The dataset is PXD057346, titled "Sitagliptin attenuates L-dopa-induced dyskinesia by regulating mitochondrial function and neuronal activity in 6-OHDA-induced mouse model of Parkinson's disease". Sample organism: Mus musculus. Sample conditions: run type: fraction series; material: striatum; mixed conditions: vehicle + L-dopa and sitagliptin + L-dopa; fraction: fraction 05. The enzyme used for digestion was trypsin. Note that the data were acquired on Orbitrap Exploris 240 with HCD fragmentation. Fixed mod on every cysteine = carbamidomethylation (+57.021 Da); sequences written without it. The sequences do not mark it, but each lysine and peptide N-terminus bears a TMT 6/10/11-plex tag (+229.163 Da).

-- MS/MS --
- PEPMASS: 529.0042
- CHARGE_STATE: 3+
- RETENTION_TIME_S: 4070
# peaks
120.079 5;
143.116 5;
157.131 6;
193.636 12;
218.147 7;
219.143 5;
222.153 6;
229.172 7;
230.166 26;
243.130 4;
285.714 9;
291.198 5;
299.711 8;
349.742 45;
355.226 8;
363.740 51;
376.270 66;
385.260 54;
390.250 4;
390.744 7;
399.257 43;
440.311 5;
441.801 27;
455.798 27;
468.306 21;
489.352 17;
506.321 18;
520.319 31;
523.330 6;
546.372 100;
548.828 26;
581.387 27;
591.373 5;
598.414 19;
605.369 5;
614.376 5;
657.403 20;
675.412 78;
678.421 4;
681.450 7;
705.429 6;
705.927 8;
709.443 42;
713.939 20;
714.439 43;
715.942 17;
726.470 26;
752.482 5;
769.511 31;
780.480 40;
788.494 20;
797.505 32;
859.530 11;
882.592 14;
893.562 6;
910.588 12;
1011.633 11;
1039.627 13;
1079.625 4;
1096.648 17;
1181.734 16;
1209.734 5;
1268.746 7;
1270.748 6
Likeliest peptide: RVLQALEGLK
Probability: 0.99
Other candidates: nothing close
Mods: only the fixed ones | Chemical formula: C66[13C]8H131N17[15N]2O18 | Monoisotopic mass: 1584.0129 Da | Precursor error: -13.9 ppm | Intensity explained: 73% | Taxon: Mus musculus | Neutral mass: 1583.991 Da | Residues the ladder does not order: V2-L3
Assignments: b1(2+) = 193.636 | tag ion = 230.166 | internal LE = 243.130 | b3-17(2+) = 291.198 | b3(2+) = 299.711 | b4-17(2+) = 355.226 | b4(2+) = 363.740 | y1 = 376.270 | b5-18(2+) = 390.250 | b5-17(2+) = 390.744 | b5(2+) = 399.257 | b6(2+) = 455.798 | b2-17 = 468.306 | y2 = 489.352 | b7(2+) = 520.319 | prec-17(3+) = 523.330 | y3 = 546.372 | b8(2+) = 548.828 | b3-17 = 581.387 | b3 = 598.414 | b9(2+) = 605.369 | y4-18 = 657.403 | y4 = 675.412 | b4-17 = 709.443 | b4 = 726.470 | a5 = 769.511 | b5-17 = 780.480 | y5 = 788.494 | b5 = 797.505 | y6 = 859.530 | a6 = 882.592 | b6-17 = 893.562 | b6 = 910.588 | a7 = 1011.633 | b7 = 1039.627 | b8-17 = 1079.625 | b8 = 1096.648 | y9-18 = 1181.734 | b9 = 1209.734